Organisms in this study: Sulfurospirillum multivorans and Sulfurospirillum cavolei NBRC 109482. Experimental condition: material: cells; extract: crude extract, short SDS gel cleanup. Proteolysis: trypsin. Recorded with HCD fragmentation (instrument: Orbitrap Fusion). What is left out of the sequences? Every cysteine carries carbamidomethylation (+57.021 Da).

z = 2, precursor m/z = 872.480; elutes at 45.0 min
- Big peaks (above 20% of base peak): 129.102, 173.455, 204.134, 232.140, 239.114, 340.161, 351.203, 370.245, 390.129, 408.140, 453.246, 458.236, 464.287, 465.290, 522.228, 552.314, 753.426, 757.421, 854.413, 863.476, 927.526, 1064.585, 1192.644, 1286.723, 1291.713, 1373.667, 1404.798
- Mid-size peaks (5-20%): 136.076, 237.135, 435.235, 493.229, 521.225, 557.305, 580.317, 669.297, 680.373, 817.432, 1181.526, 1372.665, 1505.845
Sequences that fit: {"THTLVQHGLSLVPEGR": "99%"}
Elemental formula: C76H126N24O23; Explained intensity: 52%; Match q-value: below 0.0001; Order not fixed by the main ion series: T1-H2, G8-L9, S10-L11, P13-E14, G15-R16
Annotation:
y2	232.140
y4	458.236
y5	557.305
y7	757.421
y9	927.526
y10	1064.585
y11	1192.644
y12	1291.713
y13	1404.798
y14	1505.845
y14^2	753.426
b2	239.114
b3	340.161
b4	453.246
b5	552.314
b6	680.373
b7	817.432
b12	1286.723
b4-H2O	435.235
prec-H2O^2	863.476